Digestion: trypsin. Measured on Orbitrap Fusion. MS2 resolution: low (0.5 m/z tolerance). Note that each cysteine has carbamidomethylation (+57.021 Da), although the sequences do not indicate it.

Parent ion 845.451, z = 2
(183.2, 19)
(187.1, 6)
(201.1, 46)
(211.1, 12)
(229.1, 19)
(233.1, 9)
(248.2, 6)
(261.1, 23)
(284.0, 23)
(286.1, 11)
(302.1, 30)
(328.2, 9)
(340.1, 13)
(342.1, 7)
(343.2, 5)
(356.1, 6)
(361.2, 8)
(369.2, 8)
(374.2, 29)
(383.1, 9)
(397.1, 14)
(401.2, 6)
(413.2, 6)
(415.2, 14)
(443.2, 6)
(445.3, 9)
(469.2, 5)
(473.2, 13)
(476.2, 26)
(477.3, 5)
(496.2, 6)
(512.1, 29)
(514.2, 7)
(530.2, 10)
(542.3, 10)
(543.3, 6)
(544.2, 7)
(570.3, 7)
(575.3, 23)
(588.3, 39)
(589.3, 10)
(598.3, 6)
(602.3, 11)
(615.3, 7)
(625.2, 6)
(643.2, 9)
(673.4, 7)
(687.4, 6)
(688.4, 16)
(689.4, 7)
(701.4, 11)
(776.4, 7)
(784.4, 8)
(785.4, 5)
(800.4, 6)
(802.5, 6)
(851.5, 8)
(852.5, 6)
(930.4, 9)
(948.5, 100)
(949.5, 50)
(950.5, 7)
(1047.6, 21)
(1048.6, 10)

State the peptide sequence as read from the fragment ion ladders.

Precursor (2+) at m/z 845.451: neutral mass 1688.887 Da.

y ions read from the C-terminal end; the starting point is water plus a proton (19.018):
y2 248.2: +229.2 = tentatively D + N, or K/Q + T, order unknown
y3 361.2: +113.0 = L/I
y4 476.2: +115.0 = D
y5 575.3: +99.1 = V
y6 688.4: +113.1 = L/I
y7 851.5: +163.1 = Y
y8 948.5: +97.0 = P
y9 1047.6: +99.1 = V
Step from the last y ion to MH+: 642.3 = residues not identified by this step

b ladder, starting at 1.007 for a proton, read from the N-terminus:
b2 229.1: +228.1 = tentatively D + L/I, or E + V, or M + P, or N + N, order unknown
b 415.2: +186.1 = tentatively W, or A + D, or E + G, or S + V, order unknown
b 530.2: +115.0 = D
b 643.2: +113.0 = L/I

Together the steps give <228.1><186.1>DLVPYLVDL<229.2>, with each open stretch written as its mass. L = Leu or Ile.

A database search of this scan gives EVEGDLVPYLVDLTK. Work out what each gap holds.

EV accounts for the 228.1 gap (calc. 228.111).
EG accounts for the 186.1 gap (calc. 186.064).
TK accounts for the 229.2 gap (calc. 229.143).
Its calculated mass is 1688.887 Da, and the precursor gives 1688.887.

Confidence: almost certain
Fragment matches: 201.1 a2, 211.1 b2-18, 229.1 b2, 248.2 y2, 340.1 b3-18, 361.2 y3, 397.1 b4-18, 415.2 b4, 476.2 y4, 477.3 y4 13C, 512.1 b5-18, 530.2 b5, 575.3 y5, 615.3 a6, 625.2 b6-18, 643.2 b6, 688.4 y6, 689.4 y6 13C, 851.5 y7, 948.5 y8, 949.5 y8 13C, 1047.6 y9, 1048.6 y9 13C